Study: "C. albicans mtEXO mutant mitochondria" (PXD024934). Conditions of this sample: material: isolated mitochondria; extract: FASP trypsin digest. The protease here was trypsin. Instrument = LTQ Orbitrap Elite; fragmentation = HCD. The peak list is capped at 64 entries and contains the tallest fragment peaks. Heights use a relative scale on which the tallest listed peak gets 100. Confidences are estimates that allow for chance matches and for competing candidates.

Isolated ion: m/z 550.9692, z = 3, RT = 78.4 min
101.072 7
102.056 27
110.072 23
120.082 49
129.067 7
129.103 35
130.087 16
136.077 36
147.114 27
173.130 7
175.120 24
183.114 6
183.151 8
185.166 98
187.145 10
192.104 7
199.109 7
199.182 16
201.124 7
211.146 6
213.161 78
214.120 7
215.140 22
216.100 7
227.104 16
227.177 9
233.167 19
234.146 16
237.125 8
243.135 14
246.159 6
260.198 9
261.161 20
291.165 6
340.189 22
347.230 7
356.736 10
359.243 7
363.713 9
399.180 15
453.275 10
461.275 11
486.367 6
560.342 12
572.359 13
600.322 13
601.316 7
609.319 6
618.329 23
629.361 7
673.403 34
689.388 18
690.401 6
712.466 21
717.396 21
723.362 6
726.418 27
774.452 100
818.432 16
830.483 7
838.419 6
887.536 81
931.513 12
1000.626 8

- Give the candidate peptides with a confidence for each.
  FNHPINESPELLLK - near certain

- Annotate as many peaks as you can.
  imm(E) = 102.056, imm(H) = 110.072, imm(F) = 120.082, y1-H2O+ = 129.103, y1-NH3+ = 130.087, y1+ = 147.114, y3++ = 187.145, y2+ = 260.198, y6++ = 356.736, b3+ = 399.180, y4+ = 486.367, b5+ = 609.319, y6+ = 712.466, b6+ = 723.362

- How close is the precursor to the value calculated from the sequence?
  The m/z calculates to 550.9665, so the error is +4.9 ppm.

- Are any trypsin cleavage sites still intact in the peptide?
  Missed cleavages: none.